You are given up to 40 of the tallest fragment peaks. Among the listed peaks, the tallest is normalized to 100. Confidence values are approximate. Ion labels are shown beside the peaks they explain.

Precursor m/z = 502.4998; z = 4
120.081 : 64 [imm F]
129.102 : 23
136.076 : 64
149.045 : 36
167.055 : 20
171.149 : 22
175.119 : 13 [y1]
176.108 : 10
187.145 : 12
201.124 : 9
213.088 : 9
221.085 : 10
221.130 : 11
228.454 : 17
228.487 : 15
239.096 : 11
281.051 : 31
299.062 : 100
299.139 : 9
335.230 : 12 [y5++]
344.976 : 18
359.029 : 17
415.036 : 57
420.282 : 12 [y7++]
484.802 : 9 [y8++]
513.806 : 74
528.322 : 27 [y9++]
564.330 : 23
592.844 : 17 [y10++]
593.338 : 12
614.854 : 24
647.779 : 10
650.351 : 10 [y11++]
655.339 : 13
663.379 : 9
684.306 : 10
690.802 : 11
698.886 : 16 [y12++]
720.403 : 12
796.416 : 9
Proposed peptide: SSFSSDPDESEGIPLKRR
Estimated probability: 0.90
Modifications: none | Elemental formula: C84H135N25O32 | Theoretical neutral mass: 2005.9705 Da | Precursor error: -0.2 ppm | Intensity explained: 20% | Bond coverage: 8 of 17 | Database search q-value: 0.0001 | Protein match: Isoform Short of Proliferation marker protein Ki-67 (MKI67, P46013-2) | Residues: 127-144 | Taxon: Homo sapiens | Order not fixed by the main ion series: S1-D6, G12-I13, P14-R17

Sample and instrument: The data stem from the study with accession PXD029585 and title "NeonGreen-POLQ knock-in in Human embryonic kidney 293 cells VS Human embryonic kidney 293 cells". The analysed material came from Homo sapiens. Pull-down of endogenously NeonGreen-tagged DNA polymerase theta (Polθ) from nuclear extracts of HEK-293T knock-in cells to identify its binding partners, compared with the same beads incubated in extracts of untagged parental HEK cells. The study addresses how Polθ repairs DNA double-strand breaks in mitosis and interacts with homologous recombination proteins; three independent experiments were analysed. Recorded for this sample: strain: HEK-293T; material: nuclear extract; extract: mNeonGreen-Trap immunoprecipitation. The proteins were cleaved with trypsin. Instrument and fragmentation method: Orbitrap Exploris 480, HCD.